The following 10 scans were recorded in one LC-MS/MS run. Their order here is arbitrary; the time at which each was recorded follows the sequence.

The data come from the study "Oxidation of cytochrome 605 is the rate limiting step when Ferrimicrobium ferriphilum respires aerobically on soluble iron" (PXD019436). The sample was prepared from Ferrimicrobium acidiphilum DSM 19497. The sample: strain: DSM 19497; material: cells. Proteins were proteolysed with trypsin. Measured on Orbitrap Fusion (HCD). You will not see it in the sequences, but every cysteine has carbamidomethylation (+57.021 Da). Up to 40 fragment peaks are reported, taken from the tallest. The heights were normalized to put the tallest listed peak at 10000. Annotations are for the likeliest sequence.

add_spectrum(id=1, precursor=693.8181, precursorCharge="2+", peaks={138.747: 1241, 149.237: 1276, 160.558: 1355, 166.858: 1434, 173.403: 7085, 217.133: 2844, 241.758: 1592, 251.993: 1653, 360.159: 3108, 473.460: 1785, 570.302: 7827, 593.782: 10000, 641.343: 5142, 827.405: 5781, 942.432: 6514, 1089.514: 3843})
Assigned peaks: 570.302 (y5); 641.343 (y6); 827.405 (y8); 942.432 (y9); 593.782 (y11++); 360.159 (internal PFD)
Proposed peptide: EAPFDGEAPSNPR
P(correct): 99%
Retention time: 26.7 min

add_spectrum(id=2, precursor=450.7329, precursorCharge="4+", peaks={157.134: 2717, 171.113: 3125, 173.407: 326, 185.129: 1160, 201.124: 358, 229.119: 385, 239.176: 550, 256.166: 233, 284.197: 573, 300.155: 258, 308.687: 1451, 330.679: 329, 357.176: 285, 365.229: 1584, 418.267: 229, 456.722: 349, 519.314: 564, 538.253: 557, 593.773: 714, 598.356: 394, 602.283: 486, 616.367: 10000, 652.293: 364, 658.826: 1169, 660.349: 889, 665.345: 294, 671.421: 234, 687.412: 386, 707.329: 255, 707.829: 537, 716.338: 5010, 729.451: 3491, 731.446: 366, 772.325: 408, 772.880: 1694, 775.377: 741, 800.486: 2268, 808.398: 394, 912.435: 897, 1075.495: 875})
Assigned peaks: 660.349 (y5); 330.679 (y5++); 775.377 (y6); 912.435 (y7); 456.722 (y7++); 1075.495 (y8); 538.253 (y8++); 602.283 (y9++); 658.826 (y10++); 716.338 (y11++); 772.880 (y12++); 808.398 (y13++); 185.129 (b2); 256.166 (b3); 593.773 (y9-NH3++); 707.329 (y11-H2O++); 707.829 (y11-NH3++); 157.134 (a2); 201.124 (internal ID-CO); 229.119 (internal ID); 300.155 (internal AID); 357.176 (internal DLQ)
Proposed peptide: LAAIDLQYHDMRPEK
P(correct): 99%
Likely also present: VALPTGLTK (2+), giving 171.113 (b2); 284.197 (b3); 418.267 (y4); 519.314 (y5); 616.367 (y6); 729.451 (y7); 800.486 (y8)
Retention time: 26.7 min

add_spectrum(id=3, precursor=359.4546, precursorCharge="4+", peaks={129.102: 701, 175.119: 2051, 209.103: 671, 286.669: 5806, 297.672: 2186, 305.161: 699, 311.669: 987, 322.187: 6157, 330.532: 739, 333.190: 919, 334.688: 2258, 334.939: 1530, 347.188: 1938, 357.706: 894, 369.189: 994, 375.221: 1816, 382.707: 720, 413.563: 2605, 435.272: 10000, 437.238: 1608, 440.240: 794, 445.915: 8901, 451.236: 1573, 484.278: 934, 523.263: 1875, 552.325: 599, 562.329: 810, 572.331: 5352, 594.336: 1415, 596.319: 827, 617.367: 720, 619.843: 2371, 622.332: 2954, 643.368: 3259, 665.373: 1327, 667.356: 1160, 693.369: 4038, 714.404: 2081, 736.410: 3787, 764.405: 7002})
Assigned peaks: 175.119 (y1); 322.187 (y2); 435.272 (y3); 572.331 (y4); 286.669 (y4++); 643.368 (y5); 714.404 (y6); 357.706 (y6++); 484.278 (y9++); 562.329 (y10++); 375.221 (y10+++); 619.843 (y11++); 413.563 (y11+++); 445.915 (y12+++); 334.688 (y12++++); 622.332 (b6); 311.669 (b6++); 305.161 (y2-NH3); 594.336 (a6); 209.103 (internal AH); 369.189 (internal PDR); 523.263 (internal PDRPG); 334.939 (y12++++ iso1)
Proposed peptide: VPDRPGVAAHIFR
P(correct): 99%
Retention time: 23.3 min

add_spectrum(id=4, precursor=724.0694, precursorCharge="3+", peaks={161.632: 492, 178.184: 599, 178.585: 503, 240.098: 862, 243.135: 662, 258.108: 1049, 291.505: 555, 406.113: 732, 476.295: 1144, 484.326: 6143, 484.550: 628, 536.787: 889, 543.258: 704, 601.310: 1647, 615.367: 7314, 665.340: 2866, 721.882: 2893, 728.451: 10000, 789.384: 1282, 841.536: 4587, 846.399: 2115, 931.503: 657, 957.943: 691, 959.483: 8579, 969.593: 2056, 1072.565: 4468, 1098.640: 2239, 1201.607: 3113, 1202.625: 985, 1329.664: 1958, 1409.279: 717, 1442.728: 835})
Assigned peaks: 484.326 (y4); 615.367 (y5); 728.451 (y6); 841.536 (y7); 969.593 (y8); 1098.640 (y9); 789.384 (b7); 846.399 (b8); 959.483 (b9); 1072.565 (b10); 536.787 (b10++); 1201.607 (b11); 601.310 (b11++); 1329.664 (b12); 665.340 (b12++); 721.882 (b13++); 543.258 (b5-H2O); 240.098 (internal EQ-H2O); 243.135 (internal IE); 258.108 (internal EQ)
Proposed peptide: TSTDREVGLIEQLLMPLVR
P(correct): 99%
Retention time: 50.2 min

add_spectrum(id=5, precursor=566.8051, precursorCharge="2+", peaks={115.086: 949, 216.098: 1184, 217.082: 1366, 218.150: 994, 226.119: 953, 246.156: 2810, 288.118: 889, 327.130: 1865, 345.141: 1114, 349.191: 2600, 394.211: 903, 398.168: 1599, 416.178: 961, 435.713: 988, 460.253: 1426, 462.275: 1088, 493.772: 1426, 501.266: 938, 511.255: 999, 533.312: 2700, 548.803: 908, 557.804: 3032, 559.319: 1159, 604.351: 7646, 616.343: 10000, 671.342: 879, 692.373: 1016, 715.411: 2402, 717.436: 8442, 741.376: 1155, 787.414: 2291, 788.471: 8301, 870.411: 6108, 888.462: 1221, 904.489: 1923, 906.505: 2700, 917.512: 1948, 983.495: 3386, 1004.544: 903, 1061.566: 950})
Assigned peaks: 218.150 (y2); 349.191 (y3); 462.275 (y4); 533.312 (y5); 604.351 (y6); 717.436 (y7); 788.471 (y8); 917.512 (y9); 1004.544 (y10); 1061.566 (y11); 216.098 (b3); 345.141 (b4); 416.178 (b5); 671.342 (b8); 493.772 (y10-H2O++); 327.130 (b4-H2O); 398.168 (b5-H2O); 511.255 (b6-H2O); 557.804 (parent-H2O++); 217.082 (internal SE); 288.118 (internal SEA)
Proposed peptide: AGSEALAAIMAK
P(correct): 99%
Retention time: 30.8 min

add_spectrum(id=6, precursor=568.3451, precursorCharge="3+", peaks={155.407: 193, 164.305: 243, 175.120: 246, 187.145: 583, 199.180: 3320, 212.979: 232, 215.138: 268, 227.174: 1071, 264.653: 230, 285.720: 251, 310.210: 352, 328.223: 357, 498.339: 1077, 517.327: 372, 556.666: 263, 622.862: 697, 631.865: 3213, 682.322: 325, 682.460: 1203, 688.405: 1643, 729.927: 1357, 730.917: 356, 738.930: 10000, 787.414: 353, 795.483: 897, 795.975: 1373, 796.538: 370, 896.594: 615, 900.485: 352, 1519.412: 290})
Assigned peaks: 175.120 (y1); 498.339 (y4); 682.460 (y6); 896.594 (y8); 517.327 (y9++); 631.865 (y12++); 688.405 (y13++); 738.930 (y14++); 227.174 (b2); 328.223 (b3); 622.862 (y12-H2O++); 729.927 (y14-H2O++); 310.210 (b3-H2O); 199.180 (a2); 187.145 (internal IT-CO); 215.138 (internal IT)
Proposed peptide: IITIGGDHTIALPLLR
P(correct): 99%
Retention time: 39.6 min

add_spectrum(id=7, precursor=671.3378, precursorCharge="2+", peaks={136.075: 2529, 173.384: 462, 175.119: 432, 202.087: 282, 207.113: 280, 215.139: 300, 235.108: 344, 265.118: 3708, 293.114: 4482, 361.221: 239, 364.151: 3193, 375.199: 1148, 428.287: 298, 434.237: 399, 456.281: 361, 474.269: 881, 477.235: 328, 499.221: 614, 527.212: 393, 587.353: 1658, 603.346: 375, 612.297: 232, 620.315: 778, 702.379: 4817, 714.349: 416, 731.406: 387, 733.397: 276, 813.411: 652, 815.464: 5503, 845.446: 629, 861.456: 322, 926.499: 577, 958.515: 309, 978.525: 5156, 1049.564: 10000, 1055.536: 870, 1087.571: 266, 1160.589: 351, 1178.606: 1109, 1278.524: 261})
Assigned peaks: 175.119 (y1); 375.199 (y3); 474.269 (y4); 587.353 (y5); 702.379 (y6); 815.464 (y7); 978.525 (y8); 1049.564 (y9); 1178.606 (y10); 293.114 (b2); 364.151 (b3); 527.212 (b4); 1160.589 (y10-H2O); 265.118 (a2); 499.221 (a4); 207.113 (internal AY-CO); 235.108 (internal AY); 477.235 (internal EAYL); 136.075 (imm Y)
Proposed peptide: YEAYLDLVAER
P(correct): 99%
Likely also present: VDRVEDVLELNQEISVR (3+), giving 361.221 (y3); 603.346 (y5); 731.406 (y6); 813.411 (b7); 845.446 (y7); 926.499 (b8); 1055.536 (b9); 1087.571 (y9)
Retention time: 35.1 min

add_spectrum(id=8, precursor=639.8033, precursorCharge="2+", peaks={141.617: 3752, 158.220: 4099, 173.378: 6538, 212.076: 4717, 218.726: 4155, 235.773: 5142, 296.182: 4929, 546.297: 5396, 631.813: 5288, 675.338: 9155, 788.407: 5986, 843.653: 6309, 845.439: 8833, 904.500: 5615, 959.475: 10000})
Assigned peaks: 546.297 (y4); 675.338 (y5); 788.407 (y6); 845.439 (y7); 959.475 (y8)
Proposed peptide: TAM[Oxidation]NGIEEELR
P(correct): 99%
Retention time: 27.3 min

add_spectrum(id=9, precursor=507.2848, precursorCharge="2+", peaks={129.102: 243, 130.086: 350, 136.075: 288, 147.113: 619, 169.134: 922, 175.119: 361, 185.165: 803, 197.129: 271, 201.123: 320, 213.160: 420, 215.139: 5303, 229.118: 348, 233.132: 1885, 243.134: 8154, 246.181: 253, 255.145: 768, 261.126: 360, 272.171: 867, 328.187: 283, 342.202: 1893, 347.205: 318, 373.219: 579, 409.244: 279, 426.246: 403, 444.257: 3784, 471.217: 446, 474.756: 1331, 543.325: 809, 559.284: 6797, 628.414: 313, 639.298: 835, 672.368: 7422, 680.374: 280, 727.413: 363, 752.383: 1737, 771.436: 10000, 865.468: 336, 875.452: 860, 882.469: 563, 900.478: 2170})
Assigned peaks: 175.119 (y1); 272.171 (y2); 373.219 (y3); 444.257 (y4); 559.284 (y5); 672.368 (y6); 771.436 (y7); 900.478 (y8); 243.134 (b2); 342.202 (b3); 255.145 (y2-NH3); 426.246 (y4-H2O); 882.469 (y8-H2O); 215.139 (a2); 185.165 (internal VL-CO); 201.123 (internal EV-CO); 213.160 (internal VL); 229.118 (internal EV); 328.187 (internal VLD)
Proposed peptide: LEVLDATPR
P(correct): 99%
Likely also present: M[Oxidation]IIDDYVK (2+), giving 147.113 (y1); 246.181 (y2); 261.126 (b2); 409.244 (y3); 639.298 (y5); 752.383 (y6); 865.468 (y7)
Retention time: 27.5 min

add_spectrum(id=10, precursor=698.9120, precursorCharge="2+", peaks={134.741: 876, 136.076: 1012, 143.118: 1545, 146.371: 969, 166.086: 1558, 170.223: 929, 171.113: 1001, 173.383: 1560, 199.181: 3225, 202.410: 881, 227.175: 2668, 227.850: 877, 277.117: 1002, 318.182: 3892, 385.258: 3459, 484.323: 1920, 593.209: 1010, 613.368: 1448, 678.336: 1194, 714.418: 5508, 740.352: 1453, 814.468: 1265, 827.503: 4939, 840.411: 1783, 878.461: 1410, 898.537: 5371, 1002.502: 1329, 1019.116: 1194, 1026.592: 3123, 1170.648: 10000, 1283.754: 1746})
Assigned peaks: 385.258 (y3); 484.323 (y4); 613.368 (y5); 714.418 (y6); 827.503 (y7); 898.537 (y8); 1026.592 (y9); 1170.648 (y11); 1283.754 (y12); 227.175 (b2); 199.181 (a2); 143.118 (internal LG-CO); 171.113 (internal LG)
Proposed peptide: ILGSQALTEVPIR
P(correct): 99%
Retention time: 53.5 min